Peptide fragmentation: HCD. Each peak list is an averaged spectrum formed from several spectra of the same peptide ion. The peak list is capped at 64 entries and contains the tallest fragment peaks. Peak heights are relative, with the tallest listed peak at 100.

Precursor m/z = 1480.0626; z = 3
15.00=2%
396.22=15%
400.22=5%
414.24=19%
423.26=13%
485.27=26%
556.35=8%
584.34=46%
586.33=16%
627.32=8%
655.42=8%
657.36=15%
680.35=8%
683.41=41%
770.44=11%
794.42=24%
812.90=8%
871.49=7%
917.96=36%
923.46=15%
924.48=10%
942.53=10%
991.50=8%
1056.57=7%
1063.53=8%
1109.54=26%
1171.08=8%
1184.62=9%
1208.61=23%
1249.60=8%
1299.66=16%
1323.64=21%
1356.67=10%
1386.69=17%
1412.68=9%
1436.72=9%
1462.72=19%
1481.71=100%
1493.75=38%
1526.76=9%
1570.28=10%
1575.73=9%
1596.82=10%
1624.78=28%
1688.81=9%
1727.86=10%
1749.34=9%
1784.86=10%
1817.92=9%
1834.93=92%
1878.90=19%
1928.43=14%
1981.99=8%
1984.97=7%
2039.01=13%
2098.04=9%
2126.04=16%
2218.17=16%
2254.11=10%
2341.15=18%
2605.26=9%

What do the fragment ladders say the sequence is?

With a charge of 3+, the precursor at m/z 1480.0626 amounts to 4437.166 Da as a neutral molecule.

Take water plus a proton (19.018) as the start and read the y series from the C-terminus:
y 423.26: +404.24 = a stretch that the mass alone does not identify
y 586.33: +163.07 = Y
y 657.36: +71.03 = A
y 794.42: +137.06 = H
y 923.46: +129.04 = E
y 1109.54: +186.08 = W
y 1208.61: +99.07 = V
y 1323.64: +115.03 = D
y 1436.72: +113.08 = L/I
y 1493.75: +57.03 = G
y 1624.78: +131.03 = M
y 1834.93: +210.15 = a gap that could be L/I + P
y 1981.99: +147.06 = F
y 2039.01: +57.02 = G
y 2126.04: +87.03 = S
y 2254.11: +128.07 = a gap that could be Q, or A + G
y 2341.15: +87.04 = S
Remaining mass between the last y ion and MH+: 2097.02 = a stretch that the mass alone does not identify

b-ion ladder, read starting at the N-terminus, from a single proton (1.007):
b 414.24: +413.23 = a stretch that the mass alone does not identify
b 485.27: +71.03 = A
b 584.34: +99.07 = V
b 683.41: +99.07 = V
b 770.44: +87.03 = S
b 871.49: +101.05 = T
b 942.53: +71.04 = A
b 1056.57: +114.04 = N
b 1184.62: +128.05 = Q
b 1299.66: +115.04 = D
b 1386.69: +87.03 = S
b 1596.82: +210.13 = a gap that could be L/I + P
b 1727.86: +131.04 = M
b 1984.97: +257.11 = a gap that could be A + W, or E + Q
b 2098.04: +113.07 = L/I

Result: <gap 413.23>AVVSTANQDS<gap 210.13>M<gap 257.11>LS<gap 128.07>SGF<gap 210.15>MGLDVWEHAY<gap 404.24>, incomplete where a mass is shown. Read L as L or I.

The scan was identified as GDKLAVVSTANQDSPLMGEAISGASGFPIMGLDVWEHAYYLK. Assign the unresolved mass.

- GDKL: calculated 413.227, observed 413.23
- PL: calculated 210.137, observed 210.13
- GEA: calculated 257.101, observed 257.11
- GA: calculated 128.059, observed 128.07
- PI: calculated 210.137, observed 210.15
- YLK: calculated 404.242, observed 404.24
The whole peptide comes to 4437.166 Da, against 4437.166 measured.

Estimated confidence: 99%
Assigned peaks:
m/z 396.22: b4-H2O
m/z 414.24: b4
m/z 423.26: y3
m/z 485.27: b5
m/z 556.35: a6
m/z 584.34: b6
m/z 586.33: y4
m/z 627.32: int PIMGLD
m/z 655.42: a7
m/z 657.36: y5
m/z 683.41: b7
m/z 770.44: b8
m/z 794.42: y6
m/z 812.90: y13²⁺
m/z 871.49: b9
m/z 917.96: y15²⁺
m/z 923.46: y7
m/z 924.48: y7 isotope
m/z 942.53: b10
m/z 991.50: y16²⁺
m/z 1056.57: b11
m/z 1063.53: y18²⁺
m/z 1109.54: y8
m/z 1171.08: y21²⁺
m/z 1184.62: b12
m/z 1208.61: y9
m/z 1299.66: b13
m/z 1323.64: y10
m/z 1386.69: b14
m/z 1412.68: y26-H2O²⁺
m/z 1436.72: y11
m/z 1493.75: y12
m/z 1526.76: y28²⁺
m/z 1570.28: y29²⁺
m/z 1596.82: b16
m/z 1624.78: y13
m/z 1727.86: b17
m/z 1834.93: y15
m/z 1981.99: y16
m/z 1984.97: b20
m/z 2039.01: y17
m/z 2098.04: b21
m/z 2126.04: y18
m/z 2254.11: y20
m/z 2341.15: y21